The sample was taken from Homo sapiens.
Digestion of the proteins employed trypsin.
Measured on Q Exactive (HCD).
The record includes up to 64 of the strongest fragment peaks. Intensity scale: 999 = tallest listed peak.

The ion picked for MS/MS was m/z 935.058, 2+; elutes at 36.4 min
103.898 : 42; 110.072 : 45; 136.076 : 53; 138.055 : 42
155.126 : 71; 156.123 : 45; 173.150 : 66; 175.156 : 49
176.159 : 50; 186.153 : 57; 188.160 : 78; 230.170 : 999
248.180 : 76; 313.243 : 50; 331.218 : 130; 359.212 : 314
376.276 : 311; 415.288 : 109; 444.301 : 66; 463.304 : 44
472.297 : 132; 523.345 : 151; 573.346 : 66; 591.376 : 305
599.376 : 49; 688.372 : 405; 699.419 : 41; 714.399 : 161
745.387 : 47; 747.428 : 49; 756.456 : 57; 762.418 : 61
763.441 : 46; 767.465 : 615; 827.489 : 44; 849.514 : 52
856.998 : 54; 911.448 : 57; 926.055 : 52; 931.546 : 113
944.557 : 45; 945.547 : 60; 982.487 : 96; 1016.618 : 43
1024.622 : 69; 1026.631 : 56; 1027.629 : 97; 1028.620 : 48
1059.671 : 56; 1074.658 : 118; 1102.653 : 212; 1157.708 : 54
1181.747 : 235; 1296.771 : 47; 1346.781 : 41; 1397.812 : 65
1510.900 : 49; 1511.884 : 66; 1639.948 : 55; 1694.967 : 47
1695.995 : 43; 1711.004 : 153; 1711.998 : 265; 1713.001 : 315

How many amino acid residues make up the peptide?
The peptide is 10 residues long.

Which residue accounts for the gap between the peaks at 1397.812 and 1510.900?
A difference of 113.088 is observed; it matches leucine or isoleucine (L/I), residue mass 113.084.

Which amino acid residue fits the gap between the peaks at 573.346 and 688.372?
Gap of 115.026 observed, consistent with residue mass 115.027 for asparagine (N) with deamidation.

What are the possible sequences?
(tmt)-EITN(deam)GK(tmt)PFFK(tmt) (99%)

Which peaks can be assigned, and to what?
- 230.170: cleaved tag
- 331.218: a1
- 359.212: b1
- 376.276: y1
- 415.288: int. GK(tmt)
- 444.301: a2
- 472.297: b2
- 523.345: y2
- 573.346: b3
- 591.376: y6++
- 688.372: b4
- 699.419: y8++
- 745.387: b5
- 747.428: b9++
- 767.465: y4
- 926.055: parent-H2O++
- 1074.658: a6
- 1102.653: b6
- 1181.747: y6
- 1296.771: y7
- 1346.781: b8
- 1397.812: y8
- 1510.900: y9